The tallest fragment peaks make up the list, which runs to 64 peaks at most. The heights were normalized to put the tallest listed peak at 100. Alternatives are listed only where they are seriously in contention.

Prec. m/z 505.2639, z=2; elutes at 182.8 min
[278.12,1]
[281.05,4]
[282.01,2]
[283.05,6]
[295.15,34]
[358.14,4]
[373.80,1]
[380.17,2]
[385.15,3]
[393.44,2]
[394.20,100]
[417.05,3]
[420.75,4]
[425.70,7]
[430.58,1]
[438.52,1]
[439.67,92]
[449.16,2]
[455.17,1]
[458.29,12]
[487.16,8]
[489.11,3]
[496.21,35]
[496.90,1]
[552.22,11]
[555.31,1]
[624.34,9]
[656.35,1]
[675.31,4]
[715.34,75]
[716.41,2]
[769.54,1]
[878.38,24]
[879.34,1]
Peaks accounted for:
* 552.22 = y5
* 458.29 = b2 +[TMT6plex]-LD
* 496.21 = precursor-H2O++
Candidates, best first:
1. [TMT6plex]-LDPTGMF (prob. 0.40)

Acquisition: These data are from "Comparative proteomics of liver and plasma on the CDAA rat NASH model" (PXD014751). Sample origin: Rattus norvegicus. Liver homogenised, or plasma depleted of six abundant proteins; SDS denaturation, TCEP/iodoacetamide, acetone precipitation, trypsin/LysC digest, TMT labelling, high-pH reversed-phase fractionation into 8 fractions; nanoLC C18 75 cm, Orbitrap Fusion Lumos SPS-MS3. Experimental condition: strain: Han Wistar (RjHan:WI); time: 12 weeks on diet; diet: CDAA and CSAA animals mixed in one TMT plex. Digest: trypsin. Instrument used: Orbitrap Fusion Lumos. Fragmentation used: CID. Fragment m/z values are accurate only to about 0.5.